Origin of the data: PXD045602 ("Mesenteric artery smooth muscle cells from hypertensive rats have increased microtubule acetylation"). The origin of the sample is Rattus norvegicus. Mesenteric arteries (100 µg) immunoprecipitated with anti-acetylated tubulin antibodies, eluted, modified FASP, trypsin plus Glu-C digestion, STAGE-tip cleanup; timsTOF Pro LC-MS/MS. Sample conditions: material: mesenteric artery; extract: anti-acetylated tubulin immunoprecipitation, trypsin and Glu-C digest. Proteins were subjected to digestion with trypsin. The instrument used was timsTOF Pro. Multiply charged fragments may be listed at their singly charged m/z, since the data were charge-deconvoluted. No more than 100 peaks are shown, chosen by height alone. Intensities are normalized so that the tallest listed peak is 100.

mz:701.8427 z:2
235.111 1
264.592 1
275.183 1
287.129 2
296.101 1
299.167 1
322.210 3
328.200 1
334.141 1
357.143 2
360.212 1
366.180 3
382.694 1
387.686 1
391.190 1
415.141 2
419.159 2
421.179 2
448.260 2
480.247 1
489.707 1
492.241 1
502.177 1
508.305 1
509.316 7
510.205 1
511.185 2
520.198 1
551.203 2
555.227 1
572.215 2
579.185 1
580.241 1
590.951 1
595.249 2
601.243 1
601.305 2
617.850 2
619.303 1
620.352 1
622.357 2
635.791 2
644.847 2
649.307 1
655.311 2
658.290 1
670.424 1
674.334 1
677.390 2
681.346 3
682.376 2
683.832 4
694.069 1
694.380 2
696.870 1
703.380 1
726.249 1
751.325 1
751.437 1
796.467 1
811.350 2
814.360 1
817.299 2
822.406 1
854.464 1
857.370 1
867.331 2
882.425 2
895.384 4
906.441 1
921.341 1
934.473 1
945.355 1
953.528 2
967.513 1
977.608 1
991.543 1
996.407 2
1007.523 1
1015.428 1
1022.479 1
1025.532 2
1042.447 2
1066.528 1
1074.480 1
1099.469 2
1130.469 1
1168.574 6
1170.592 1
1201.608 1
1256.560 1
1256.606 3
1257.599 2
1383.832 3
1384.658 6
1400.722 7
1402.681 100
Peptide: FSGSGSEKDFTLK (0.90)
Molecular formula: C62H95N15O22 | Calculated monoisotopic mass: 1401.6776 Da | Precursor error: -4.8 ppm | Share of listed intensity explained: 46% | Cleavages seen: 6 of 12 | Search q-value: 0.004 | Protein: Ig-like domain-containing protein (ENSRNOG00000068499, A0A8I6AAM9) | Position in protein: 87-99 | Precursor neutral mass: 1401.671 Da
Identified fragments:
m/z 1402.681: precursor
m/z 1168.574: y11
m/z 895.384: b9
m/z 1042.447: b10
m/z 967.513: y8
m/z 619.303: y12-H2O++
m/z 1256.560: b12
m/z 508.305: y4
m/z 235.111: b2
m/z 751.437: y6
m/z 1007.523: y9-NH3